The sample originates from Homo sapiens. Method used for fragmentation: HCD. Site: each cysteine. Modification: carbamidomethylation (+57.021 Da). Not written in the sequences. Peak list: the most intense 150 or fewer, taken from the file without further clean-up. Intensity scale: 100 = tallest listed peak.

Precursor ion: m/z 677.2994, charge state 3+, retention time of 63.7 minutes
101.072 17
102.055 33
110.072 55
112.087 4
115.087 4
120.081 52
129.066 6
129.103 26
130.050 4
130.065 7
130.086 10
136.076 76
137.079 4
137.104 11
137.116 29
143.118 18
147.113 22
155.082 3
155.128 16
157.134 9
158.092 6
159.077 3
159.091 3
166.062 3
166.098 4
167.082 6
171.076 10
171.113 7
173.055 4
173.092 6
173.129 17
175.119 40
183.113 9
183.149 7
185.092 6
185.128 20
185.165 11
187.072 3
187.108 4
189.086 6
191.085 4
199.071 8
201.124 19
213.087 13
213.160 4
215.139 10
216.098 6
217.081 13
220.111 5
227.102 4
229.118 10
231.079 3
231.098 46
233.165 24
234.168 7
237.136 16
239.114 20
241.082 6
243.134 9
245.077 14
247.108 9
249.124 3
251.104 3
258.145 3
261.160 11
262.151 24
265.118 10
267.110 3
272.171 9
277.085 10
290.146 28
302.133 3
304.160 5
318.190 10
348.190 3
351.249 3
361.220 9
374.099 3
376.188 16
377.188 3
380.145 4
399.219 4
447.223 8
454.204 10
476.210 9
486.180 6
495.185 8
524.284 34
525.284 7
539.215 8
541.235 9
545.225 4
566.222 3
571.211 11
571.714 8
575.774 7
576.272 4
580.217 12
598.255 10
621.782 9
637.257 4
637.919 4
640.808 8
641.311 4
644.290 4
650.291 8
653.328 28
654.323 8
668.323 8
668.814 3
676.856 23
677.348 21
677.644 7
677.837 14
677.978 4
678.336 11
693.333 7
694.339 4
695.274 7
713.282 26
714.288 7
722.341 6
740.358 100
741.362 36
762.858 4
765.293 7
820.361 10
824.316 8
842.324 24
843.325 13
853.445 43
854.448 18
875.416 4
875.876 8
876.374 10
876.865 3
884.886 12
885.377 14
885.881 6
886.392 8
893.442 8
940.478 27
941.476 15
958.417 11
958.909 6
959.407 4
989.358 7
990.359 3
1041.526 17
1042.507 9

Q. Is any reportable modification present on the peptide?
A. Yes, oxidation on M9.

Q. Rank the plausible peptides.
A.
* HTSQSGDEM[+15.9949]TSLSEYVSR (confidence 0.99)

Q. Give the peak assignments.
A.
175.12 → y1
262.15 → y2
361.22 → y3
524.28 → y4
653.33 → y5
740.36 → y6
853.45 → y7
940.48 → y8
1041.53 → y9
239.11 → b2
454.20 → b4
541.24 → b5
598.26 → b6
713.28 → b7
842.32 → b8
989.36 → b9
495.19 → b9^2
884.89 → b16^2
158.09 → y1-NH3
722.34 → y6-H2O
650.29 → y11-H2O^2
695.27 → b7-H2O
824.32 → b8-H2O
486.18 → b9-H2O^2
580.22 → b11-H2O^2
637.26 → b12-NH3^2
875.88 → b16-H2O^2
876.37 → b16-NH3^2
171.08 → internal TS-H2O
173.06 → internal GD
173.13 → internal SL-CO
183.11 → internal SL-H2O
187.11 → internal VS
189.09 → internal TS
199.07 → internal SE-H2O
201.12 → internal SL
216.10 → internal SQ
217.08 → internal SE
245.08 → internal DE
277.09 → internal EM[+15.9949]
380.15 → internal SEY
101.07 → immonium Q
102.06 → immonium E
110.07 → immonium H
112.09 → immonium R-NH3
136.08 → immonium Y
137.08 → immonium Y isotope
525.28 → y4 isotope
714.29 → b7 isotope
741.36 → y6 isotope
843.33 → b8 isotope
854.45 → y7 isotope
941.48 → y8 isotope
990.36 → b9 isotope

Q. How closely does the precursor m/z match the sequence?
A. Using the theoretical m/z of 677.2971, one obtains an error of +3.4 ppm.

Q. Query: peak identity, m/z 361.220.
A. Peak m/z 361.220 -> y3: the last 3 residues (VSR), charge 1+.